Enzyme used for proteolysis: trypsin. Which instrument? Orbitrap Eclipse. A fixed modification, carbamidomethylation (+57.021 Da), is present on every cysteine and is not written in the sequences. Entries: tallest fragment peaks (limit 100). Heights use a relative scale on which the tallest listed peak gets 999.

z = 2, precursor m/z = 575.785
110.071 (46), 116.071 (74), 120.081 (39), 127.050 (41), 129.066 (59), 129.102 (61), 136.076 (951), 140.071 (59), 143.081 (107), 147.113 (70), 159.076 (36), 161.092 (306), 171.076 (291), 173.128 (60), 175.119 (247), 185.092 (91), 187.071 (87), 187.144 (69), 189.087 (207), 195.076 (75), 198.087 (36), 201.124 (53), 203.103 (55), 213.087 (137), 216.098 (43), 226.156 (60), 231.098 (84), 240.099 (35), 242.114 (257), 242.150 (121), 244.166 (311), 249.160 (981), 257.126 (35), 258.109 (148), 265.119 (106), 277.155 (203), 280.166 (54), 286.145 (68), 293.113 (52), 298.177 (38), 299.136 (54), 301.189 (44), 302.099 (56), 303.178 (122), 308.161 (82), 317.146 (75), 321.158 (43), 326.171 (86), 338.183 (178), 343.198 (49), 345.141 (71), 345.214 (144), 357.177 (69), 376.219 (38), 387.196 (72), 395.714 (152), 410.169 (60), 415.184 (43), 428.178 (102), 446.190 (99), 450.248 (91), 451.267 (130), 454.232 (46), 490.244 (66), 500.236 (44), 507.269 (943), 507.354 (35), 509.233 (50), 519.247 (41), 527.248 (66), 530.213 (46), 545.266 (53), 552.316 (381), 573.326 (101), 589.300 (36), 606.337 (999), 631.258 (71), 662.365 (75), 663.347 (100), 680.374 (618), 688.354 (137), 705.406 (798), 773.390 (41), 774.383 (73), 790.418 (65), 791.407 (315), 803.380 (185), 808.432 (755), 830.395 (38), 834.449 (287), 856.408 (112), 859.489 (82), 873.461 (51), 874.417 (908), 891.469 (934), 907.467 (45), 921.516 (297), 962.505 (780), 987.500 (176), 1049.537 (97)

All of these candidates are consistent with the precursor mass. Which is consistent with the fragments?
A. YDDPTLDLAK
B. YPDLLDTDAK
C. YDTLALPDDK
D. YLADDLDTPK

Choose D, YLADDLDTPK. Matched fragment ions of the b and y series: 2 for A, 2 for B, 2 for C and 9 for D.

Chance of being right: 99%
Fragment annotation:
147.113	y1
244.166	y2
345.214	y3
573.326	y5
688.354	y6
803.380	y7
874.417	y8
987.500	y9
277.155	b2
129.102	y1-H2O
226.156	y2-H2O
856.408	y8-H2O
249.160	a2
302.099	int. ADD
415.184	int. LADD
136.076	Y immonium
Likely co-fragmented peptide: TSAGEVVGFGAR (2+), giving y1 175.119, b2 189.087, y3 303.178, b4 317.146, b5 446.190, y4 450.248, y5 507.269, y6 606.337, y7 705.406, y8 834.449, y9 891.469, y10 962.505, y11 1049.537